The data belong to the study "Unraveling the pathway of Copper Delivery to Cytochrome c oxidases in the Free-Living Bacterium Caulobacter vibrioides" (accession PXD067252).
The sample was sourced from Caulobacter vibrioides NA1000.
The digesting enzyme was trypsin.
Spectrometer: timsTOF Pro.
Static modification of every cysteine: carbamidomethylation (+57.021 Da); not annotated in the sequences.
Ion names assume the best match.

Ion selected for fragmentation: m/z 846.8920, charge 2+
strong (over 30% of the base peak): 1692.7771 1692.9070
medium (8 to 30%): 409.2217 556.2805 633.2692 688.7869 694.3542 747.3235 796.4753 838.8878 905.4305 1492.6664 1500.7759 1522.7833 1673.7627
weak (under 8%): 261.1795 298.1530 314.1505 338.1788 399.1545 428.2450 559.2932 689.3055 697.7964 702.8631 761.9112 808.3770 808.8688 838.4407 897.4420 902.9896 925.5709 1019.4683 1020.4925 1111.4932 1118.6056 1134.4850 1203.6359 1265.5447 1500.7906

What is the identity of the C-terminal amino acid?
Arginine (R).

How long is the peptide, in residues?
14 residues in total.

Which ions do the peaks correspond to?
y2	338.1788
y3	409.2217
y4	556.2805
y6	808.3770
y7	905.4305
y8	1019.4683
y9	1134.4850
y10	1265.5447
y10(2+)	633.2692
y12	1492.6664
b4	428.2450
b5	559.2932
y11-NH3(2+)	688.7869
p	1692.7771

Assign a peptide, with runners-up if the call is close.
1. SLVQMDNPDHFAYR - secure